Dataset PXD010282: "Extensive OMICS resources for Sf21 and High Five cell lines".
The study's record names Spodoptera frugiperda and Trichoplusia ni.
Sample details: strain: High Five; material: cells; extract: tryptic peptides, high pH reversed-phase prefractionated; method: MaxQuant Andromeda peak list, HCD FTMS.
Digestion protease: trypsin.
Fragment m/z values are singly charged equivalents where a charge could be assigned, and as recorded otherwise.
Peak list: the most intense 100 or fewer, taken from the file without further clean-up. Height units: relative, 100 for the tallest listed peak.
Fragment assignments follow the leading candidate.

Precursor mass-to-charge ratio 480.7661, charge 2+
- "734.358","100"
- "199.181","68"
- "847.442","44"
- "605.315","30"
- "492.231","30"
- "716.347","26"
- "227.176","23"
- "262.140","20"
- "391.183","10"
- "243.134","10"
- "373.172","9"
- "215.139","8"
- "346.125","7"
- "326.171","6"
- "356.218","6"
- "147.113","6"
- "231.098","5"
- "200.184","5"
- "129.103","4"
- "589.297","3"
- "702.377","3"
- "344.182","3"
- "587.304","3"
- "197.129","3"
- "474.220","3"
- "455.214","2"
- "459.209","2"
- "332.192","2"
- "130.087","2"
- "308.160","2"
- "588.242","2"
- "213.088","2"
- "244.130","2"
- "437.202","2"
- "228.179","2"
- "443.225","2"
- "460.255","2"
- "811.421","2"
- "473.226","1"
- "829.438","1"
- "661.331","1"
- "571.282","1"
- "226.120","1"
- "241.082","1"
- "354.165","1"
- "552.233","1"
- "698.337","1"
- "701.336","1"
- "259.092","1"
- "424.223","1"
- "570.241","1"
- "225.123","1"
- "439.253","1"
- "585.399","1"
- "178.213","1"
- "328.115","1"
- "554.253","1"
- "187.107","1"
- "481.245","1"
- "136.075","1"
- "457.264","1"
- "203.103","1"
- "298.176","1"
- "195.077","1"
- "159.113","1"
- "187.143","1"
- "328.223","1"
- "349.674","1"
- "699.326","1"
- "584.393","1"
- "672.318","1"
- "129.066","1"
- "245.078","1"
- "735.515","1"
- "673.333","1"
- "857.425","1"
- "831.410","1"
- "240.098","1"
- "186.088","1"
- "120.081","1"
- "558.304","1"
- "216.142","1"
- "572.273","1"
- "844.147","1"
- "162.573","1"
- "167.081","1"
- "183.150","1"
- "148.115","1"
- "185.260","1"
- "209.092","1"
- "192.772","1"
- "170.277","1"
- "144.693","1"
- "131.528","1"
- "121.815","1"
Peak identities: 129.103 = y1-H2O, 130.087 = y1-NH3, 147.113 = y1, 148.115 = y1 M+1, 187.143 = internal-LT-CO, 197.129 = internal-LT-H2O, 199.181 = a2, 200.184 = a2 M+1, 203.103 = internal-TE-CO, 213.088 = internal-TE-H2O, 215.139 = internal-LT, 216.142 = internal-LT M+1, 225.123 = internal-LE-H2O, 227.176 = b2, 228.179 = b2 M+1, 231.098 = internal-TE, 243.134 = internal-LE, 244.130 = y2-H2O, 245.078 = internal-ED, 262.140 = y2, 326.171 = internal-ELT-H2O, 328.115 = internal-TED-H2O, 328.223 = a3, 344.182 = internal-ELT, 346.125 = internal-TED, 356.218 = b3, 373.172 = y3-H2O, 391.183 = y3, 424.223 = y7²⁺, 457.264 = internal-LELT, 459.209 = internal-LTED, 473.226 = internal-ELTE, 474.220 = y4-H2O, 492.231 = y4, 587.304 = y5-H2O, 605.315 = y5, 716.347 = y6-H2O, 734.358 = y6, 829.438 = y7-H2O, 847.442 = y7
Candidate: LLELTEDK
Chance of being right: 99%
Calculated mass: 959.5175 Da | Mass error: +0.1 ppm | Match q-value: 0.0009 | Protein match: La-related protein 7 (LOC113497759, A0A7E5VYS1) | Precursor neutral mass: 959.518 Da